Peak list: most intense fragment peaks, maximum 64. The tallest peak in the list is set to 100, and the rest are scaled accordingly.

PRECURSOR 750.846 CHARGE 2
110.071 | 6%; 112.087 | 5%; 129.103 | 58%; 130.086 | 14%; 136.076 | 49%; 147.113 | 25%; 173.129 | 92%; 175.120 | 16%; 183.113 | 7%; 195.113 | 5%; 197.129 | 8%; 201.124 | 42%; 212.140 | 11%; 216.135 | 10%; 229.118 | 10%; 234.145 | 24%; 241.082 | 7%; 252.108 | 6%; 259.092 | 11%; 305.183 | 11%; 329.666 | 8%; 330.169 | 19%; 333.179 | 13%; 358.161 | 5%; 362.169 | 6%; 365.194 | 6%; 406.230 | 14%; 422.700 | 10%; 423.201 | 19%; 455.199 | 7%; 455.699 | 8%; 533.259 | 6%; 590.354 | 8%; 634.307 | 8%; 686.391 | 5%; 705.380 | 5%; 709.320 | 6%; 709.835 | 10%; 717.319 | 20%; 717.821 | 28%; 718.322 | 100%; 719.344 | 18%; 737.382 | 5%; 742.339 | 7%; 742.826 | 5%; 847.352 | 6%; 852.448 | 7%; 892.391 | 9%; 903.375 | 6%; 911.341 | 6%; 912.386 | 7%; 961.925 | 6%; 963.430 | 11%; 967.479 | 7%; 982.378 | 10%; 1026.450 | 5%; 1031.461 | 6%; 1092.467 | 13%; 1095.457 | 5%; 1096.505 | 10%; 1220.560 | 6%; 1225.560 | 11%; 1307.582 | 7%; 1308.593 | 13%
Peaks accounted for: y1-H2O (129.10), y1 (147.11), y2 (234.15), y1-NH3 (130.09), y4 (406.23), y12-CH4SO (1308.59), y3 (305.18), y11 (1225.56), b2-CH4SO (212.14), b8 (982.38), y2-H2O (216.14), y10 (1096.51), y6 (590.35), y9 (967.48), parent-NH3(2+) (742.34), y8 (852.45), b7 (911.34), b7-CH4SO (847.35), b9 (1095.46), y7 (705.38)
ID: KM(+15.99)EEDFDALTASK
ID confidence: 99%
Not ruled out: none
Modified residues: oxidation on M2 | Chemical formula: C63H101N15O25S | Intensity explained: 29% | Backbone bonds with an ion: 11 of 12 | Observed mass: 1499.677 Da | Residues whose order the peaks leave open: K1-M2
Probable co-eluting peptide: TVEVEEEESKEAEETAEGEK, 3+, precursor 751.33. Ions: b2 (201.12), b3 (330.17), y3 (333.18), y5 (533.26), y6 (634.31), y8 (892.39), y9 (963.43), y10 (1092.47), y11 (1220.56)

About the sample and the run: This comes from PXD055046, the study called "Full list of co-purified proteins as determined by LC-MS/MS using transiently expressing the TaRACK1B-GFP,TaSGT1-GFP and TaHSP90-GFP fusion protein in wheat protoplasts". The sample was obtained from Triticum aestivum. The sample: material: protoplasts; genotype: transient expression of TaSGT1-GFP; treatment: bait TaSGT1-GFP; time: 16 h after transfection; extract: immunoprecipitation eluate. The proteins had been digested by trypsin. Peptides were fragmented with HCD.